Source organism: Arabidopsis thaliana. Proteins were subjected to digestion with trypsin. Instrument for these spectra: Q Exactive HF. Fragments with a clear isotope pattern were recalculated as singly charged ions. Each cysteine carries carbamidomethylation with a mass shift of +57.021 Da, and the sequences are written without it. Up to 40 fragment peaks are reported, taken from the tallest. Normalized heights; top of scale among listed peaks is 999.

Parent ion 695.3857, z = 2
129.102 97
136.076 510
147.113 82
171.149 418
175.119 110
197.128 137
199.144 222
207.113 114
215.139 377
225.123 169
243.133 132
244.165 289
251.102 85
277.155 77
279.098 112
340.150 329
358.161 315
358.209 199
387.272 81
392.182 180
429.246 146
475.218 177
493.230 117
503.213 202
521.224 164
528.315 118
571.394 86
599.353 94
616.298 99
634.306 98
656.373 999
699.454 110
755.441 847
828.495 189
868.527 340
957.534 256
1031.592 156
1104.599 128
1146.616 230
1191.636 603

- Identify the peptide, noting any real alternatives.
  VVSFEEQALVIR (prob. 0.90)

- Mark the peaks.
  - y10, 1191.636
- a2, 171.149
- y8, 957.534
- b2, 199.144
- y7, 828.495
- y9, 1104.599
- y1, 175.119
- y6, 699.454
- y5, 571.394
- y3, 387.272